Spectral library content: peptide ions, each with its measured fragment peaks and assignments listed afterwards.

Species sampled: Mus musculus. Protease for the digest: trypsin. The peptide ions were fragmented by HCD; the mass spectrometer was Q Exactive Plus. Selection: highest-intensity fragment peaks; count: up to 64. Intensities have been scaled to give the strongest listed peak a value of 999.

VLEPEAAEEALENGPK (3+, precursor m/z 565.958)
1) 120.081  967
2) 129.103  205 y1-18
3) 130.066  214
4) 130.086  115 y1-17
5) 132.081  131
6) 136.076  191
7) 144.081  92
8) 147.113  184 y1
9) 157.134  119
10) 159.092  496
11) 170.061  198
12) 175.120  179
13) 185.130  100
14) 185.165  456 a2
15) 187.145  130
16) 199.108  144
17) 201.087  157
18) 209.092  95
19) 213.160  305 b2
20) 215.139  102
21) 227.081  238
22) 227.103  308
23) 241.082  84
24) 243.134  75
25) 244.109  252
26) 244.166  95 y2
27) 259.093  87
28) 267.149  411
29) 295.145  81
30) 298.140  295 int(PEA)
31) 301.188  156 y3
32) 310.176  97
33) 328.129  177
34) 338.139  131
35) 346.140  106
36) 356.123  169
37) 369.178  142 int(PEAA)
38) 373.150  133
39) 379.714  104
40) 398.205  92 y4-17
41) 409.173  122
42) 415.231  282 y4
43) 420.210  74
44) 498.220  94 int(PEAAE)
45) 526.263  119 y5-18
46) 527.252  85 y5-17
47) 532.326  473
48) 544.274  489 y5
49) 627.261  109 int(PEAAEE)
50) 639.338  185 b6
51) 657.358  582 y6
52) 710.376  172 b7
53) 728.395  472 y7
54) 758.419  999
55) 802.419  107
56) 835.398  300
57) 839.419  186 b8
58) 857.438  349 y8
59) 887.469  88
60) 916.516  84
61) 944.485  284
62) 968.468  96 b9
63) 983.468  79
64) 986.484  156 y9
Probability: 90%

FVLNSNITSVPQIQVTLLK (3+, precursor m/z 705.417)
1) 147.113  140 y1
2) 157.833  70
3) 175.120  186
4) 187.072  254
5) 187.144  75 y3^2
6) 201.123  77
7) 213.089  87
8) 214.054  78
9) 215.141  88
10) 216.098  84
11) 219.150  346 a2
12) 226.119  481
13) 228.136  130
14) 230.114  145
15) 233.166  90
16) 242.151  94
17) 247.145  247 b2
18) 249.122  112
19) 251.177  107
20) 255.134  86
21) 258.109  150
22) 260.198  89 y2
23) 270.147  99
24) 296.195  79
25) 315.131  426
26) 315.166  127 int(LNS)
27) 333.674  82
28) 339.204  159 int(PQI)
29) 400.219  131
30) 424.254  90
31) 429.211  113 int(LNSN)
32) 464.265  122
33) 467.261  91 int(PQIQ)
34) 470.749  124
35) 474.332  124 y4
36) 516.659  84
37) 520.331  890 y9^2
38) 543.301  81 b5-18
39) 573.397  98 y5
40) 648.372  143
41) 675.354  166 b6
42) 701.456  183 y6
43) 770.436  109
44) 771.407  107 b7-17
45) 780.453  92
46) 797.450  254
47) 814.537  328 y7
48) 910.469  126
49) 941.484  90
50) 979.484  87
51) 980.510  326
52) 981.512  600
53) 1039.652  999 y9
54) 1041.672  105
55) 1151.624  100
56) 1624.845  90
Probability: 99%

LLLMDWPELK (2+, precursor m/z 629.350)
1) 87.100  50
2) 97.435  48
3) 101.072  56
4) 104.053  30 immonium M
5) 114.615  32
6) 120.081  110
7) 129.103  92 y1-18
8) 130.087  31 y1-17
9) 136.076  95
10) 147.113  73 y1
11) 157.134  42
12) 159.092  59 immonium W
13) 169.134  145
14) 173.129  45
15) 175.119  52
16) 183.149  31
17) 185.129  57
18) 185.165  37
19) 199.145  31
20) 199.181  999 a2
21) 200.103  34
22) 201.124  71
23) 202.083  136
24) 211.145  43
25) 213.160  40
26) 215.140  33
27) 217.137  180 int(LM-28)
28) 227.103  81 int(PE)
29) 227.176  822 b2
30) 228.135  32
31) 229.118  30
32) 242.150  31
33) 242.187  30 y2-18
34) 245.132  56 int(LM)
35) 260.198  150 y2
36) 270.145  36
37) 304.114  63
38) 315.167  48
39) 340.189  90 int(PEL)
40) 340.260  109 b3
41) 342.203  40
42) 350.136  36
43) 360.157  40 int(LMD)
44) 403.184  40
45) 417.199  101
46) 422.202  33
47) 468.280  44 y4-18
48) 479.781  38
49) 486.294  495 y4
50) 498.260  30
51) 516.265  44 y8^2
52) 518.245  32
53) 530.280  48
54) 654.359  46 y5-18
55) 672.371  327 y5
56) 699.410  90
57) 768.465  91
58) 787.397  264 y6
59) 844.483  35
60) 918.442  397 y7
61) 958.550  72
62) 992.572  39
63) 1031.525  474 y8
64) 1144.586  55
Probability: 99%

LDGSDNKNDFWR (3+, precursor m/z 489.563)
1) 120.081  999 immonium F
2) 129.103  490
3) 136.076  508
4) 145.061  92 int(GS)
5) 147.113  142
6) 157.098  196
7) 157.134  243
8) 159.092  96 immonium W
9) 165.103  259
10) 173.056  106 int(DG)
11) 175.120  775 y1
12) 183.113  472
13) 185.092  219
14) 201.124  595 a2
15) 209.092  74
16) 217.138  186
17) 226.119  177
18) 227.103  70
19) 229.119  365 b2
20) 242.078  136 int(DGS-18)
21) 259.108  79
22) 260.088  87 int(DGS)
23) 276.133  169
24) 323.135  110
25) 344.171  82 y2-17
26) 361.199  293 y2
27) 375.235  75
28) 387.200  105
29) 406.213  76
30) 416.263  69
31) 433.222  95 y6^2
32) 438.216  76
33) 445.238  209
34) 475.305  90
35) 481.730  102 y7-17^2
36) 500.287  81
37) 501.289  104
38) 508.268  526 y3
39) 547.755  109 y8^2
40) 591.272  133 y9^2
41) 602.264  78
42) 610.778  157 y10-18^2
43) 611.271  251 y10-17^2
44) 619.783  741 y10^2
45) 623.294  402 y4
46) 630.336  80
47) 646.334  173
48) 659.780  94
49) 662.373  120
50) 663.371  271
51) 668.288  171 y11-18^2
52) 668.785  294 y11-17^2
53) 677.296  759 y11^2
54) 700.363  247
55) 701.367  494
56) 720.312  98 y5-17
57) 732.363  120
58) 737.338  849 y5
59) 792.413  245
60) 812.404  95
61) 865.432  252 y6
62) 962.450  77 y7-17
63) 979.478  147 y7
64) 1094.497  71 y8
Probability: 99%

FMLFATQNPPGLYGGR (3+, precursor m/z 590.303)
1) 129.103  242
2) 130.086  87
3) 136.076  103 immonium Y
4) 143.118  61
5) 147.113  151
6) 155.081  54
7) 156.077  76
8) 158.096  55
9) 169.097  55
10) 173.129  72
11) 175.120  81 y1
12) 185.092  94
13) 187.144  137
14) 201.124  75
15) 203.118  519
16) 213.087  469
17) 215.139  81
18) 226.083  56
19) 226.155  123
20) 230.114  154
21) 233.165  107
22) 235.108  59
23) 238.119  108
24) 240.135  64
25) 244.166  999
26) 251.123  466 a2
27) 258.145  88
28) 261.161  97
29) 279.117  314 b2
30) 283.140  58
31) 284.124  162
32) 289.162  81 y3
33) 332.125  93
34) 342.167  74
35) 343.236  66
36) 350.136  79
37) 352.162  356
38) 357.250  96
39) 360.196  212 y7^2
40) 392.201  113 b3
41) 408.723  540 y8^2
42) 452.229  141 y4
43) 465.247  212
44) 470.191  99
45) 530.771  108
46) 534.251  58
47) 566.294  74
48) 592.354  95
49) 594.289  739
50) 622.335  133 y6
51) 697.318  200
52) 706.380  262
53) 707.376  650
54) 719.385  760 y7
55) 777.409  178
56) 778.422  88
57) 810.402  218
58) 816.437  678 y8
59) 848.451  124
60) 919.459  145
61) 930.480  151 y9
62) 963.477  133
63) 980.508  106
64) 1067.540  113
Probability: 99%